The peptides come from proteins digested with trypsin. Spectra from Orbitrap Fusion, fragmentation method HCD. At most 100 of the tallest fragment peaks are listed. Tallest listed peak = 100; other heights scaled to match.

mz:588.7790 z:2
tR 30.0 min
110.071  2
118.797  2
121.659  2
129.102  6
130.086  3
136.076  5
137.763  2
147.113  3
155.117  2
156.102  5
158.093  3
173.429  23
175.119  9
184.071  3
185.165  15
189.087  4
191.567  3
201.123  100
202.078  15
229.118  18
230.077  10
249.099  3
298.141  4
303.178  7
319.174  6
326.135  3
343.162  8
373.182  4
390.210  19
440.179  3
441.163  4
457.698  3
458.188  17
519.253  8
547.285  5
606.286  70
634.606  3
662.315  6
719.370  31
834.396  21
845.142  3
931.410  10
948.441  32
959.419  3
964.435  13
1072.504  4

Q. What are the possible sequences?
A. DINDISESGAR, 99%

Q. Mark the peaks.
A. y1-NH3 (158.093) | y1 (175.119) | a2 (201.123) | b2 (229.118) | internal ND (230.077) | y3 (303.178) | b3-NH3 (326.135) | b3 (343.162) | y4-NH3 (373.182) | y4 (390.210) | b4-H2O (440.179) | b4-NH3 (441.163) | b4 (458.188) | y5 (519.253) | y6 (606.286) | y7 (719.370) | y8 (834.396) | b9 (931.410) | y9 (948.441)